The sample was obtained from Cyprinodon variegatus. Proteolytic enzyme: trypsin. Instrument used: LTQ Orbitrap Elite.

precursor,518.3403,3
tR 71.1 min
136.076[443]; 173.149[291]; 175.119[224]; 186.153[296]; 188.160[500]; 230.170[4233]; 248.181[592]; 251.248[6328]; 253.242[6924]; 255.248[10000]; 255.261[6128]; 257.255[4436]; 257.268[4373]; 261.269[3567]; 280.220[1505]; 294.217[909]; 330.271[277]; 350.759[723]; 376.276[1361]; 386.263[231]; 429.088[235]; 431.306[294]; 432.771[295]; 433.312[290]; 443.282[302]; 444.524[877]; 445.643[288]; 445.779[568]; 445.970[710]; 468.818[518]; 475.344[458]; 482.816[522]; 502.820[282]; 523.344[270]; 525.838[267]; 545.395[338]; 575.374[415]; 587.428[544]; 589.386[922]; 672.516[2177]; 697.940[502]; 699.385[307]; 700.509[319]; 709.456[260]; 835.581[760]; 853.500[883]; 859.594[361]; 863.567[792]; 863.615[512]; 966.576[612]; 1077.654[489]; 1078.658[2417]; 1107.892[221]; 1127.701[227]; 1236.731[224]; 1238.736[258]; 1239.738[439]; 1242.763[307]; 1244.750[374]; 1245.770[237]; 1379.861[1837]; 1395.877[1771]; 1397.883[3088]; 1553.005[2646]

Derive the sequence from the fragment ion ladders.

The 3+ precursor at m/z 518.3403 corresponds to a neutral mass of 1551.999 Da.

In the y series, reading runs from the C-terminus and begins at water plus a proton (19.018):
y1 376.276: +357.258 = K(+229.16)
y2 475.344: +99.068 = V
y3 589.386: +114.042 = N
y5 853.500: +264.114 = a gap, perhaps T + Y
y6 966.576: +113.076 = L/I
Interval from the last y ion to the full peptide (MH+): 586.43 = K(+229.16) with the terminal +229.16

b ions, from the N-terminus, starting at a proton (1.007):
b1 587.428: +586.421 = K(+229.16) with the terminal +229.16
b2 700.509: +113.081 = L/I
b3 863.567: +163.058 = Y
b5 1078.658: +215.091 = a gap, perhaps N + T, or Q + S
Last b ion to MH+ minus water: 456.34 = a gap, perhaps K(+229.16) + V

Between the cleavages of b 863.567 and y 589.386, by the precursor mass: 101.06 = T

The sequence assigned to this spectrum is (tmt)-K(tmt)IYTNVK(tmt), and its computed mass is 1551.996 Da. Caveat: nothing in these steps tells L from I.

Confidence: very strong, 99%
Identified fragments: cleaved tag = 230.170 | precursor = 1553.005 | b5 = 1078.658 | a2 = 672.516 | y1 = 376.276 | y3 = 589.386 | b1(2+) = 294.217 | y5 = 853.500 | b3 = 863.567 | a3 = 835.581 | b2(2+) = 350.759 | y6 = 966.576 | b1 = 587.428 | b4(2+) = 482.816 | y2 = 475.344 | Y immonium = 136.076 | b2 = 700.509